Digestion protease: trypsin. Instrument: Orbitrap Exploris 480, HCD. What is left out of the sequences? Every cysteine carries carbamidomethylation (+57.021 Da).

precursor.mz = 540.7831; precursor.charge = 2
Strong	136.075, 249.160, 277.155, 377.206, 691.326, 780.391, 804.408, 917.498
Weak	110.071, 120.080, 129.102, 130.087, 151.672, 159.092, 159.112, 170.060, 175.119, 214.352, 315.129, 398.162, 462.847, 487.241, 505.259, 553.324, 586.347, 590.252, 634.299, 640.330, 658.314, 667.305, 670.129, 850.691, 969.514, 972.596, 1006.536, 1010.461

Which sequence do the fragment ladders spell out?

With a charge of 2+, the precursor at m/z 540.7831 amounts to 1079.552 Da as a neutral molecule.

y ladder, read from the C-terminal end, beginning with water plus a proton (19.018):
y? 377.206: +358.188 = unidentified residues
y? 505.259: +128.053 = Q
y? 634.299: +129.040 = E
y? 691.326: +57.027 = G
y? 804.408: +113.082 = L/I
y? 917.498: +113.090 = L/I
Mass difference, last y ion to MH+: 163.06 = Y

Reading, N- to C-terminus: YLLGEQ<358.188> (unresolved stretches are given as masses). Any L could be I.

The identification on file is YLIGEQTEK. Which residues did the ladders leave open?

The gap of 358.188 is TEK, calculated 358.185.
The peptide's calculated mass is 1079.550 Da.

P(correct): 99%
Assigned peaks:
| m/z | ion |
|---|---|
| 804.408 | y7 |
| 691.326 | y6 |
| 249.160 | a2 |
| 136.075 | immonium Y |
| 277.155 | b2 |
| 917.498 | y8 |
| 377.206 | y3 |
| 634.299 | y5 |
| 505.259 | y4 |
| 315.129 | int GEQ |
| 129.102 | y1-H2O |
| 130.087 | y1-NH3 |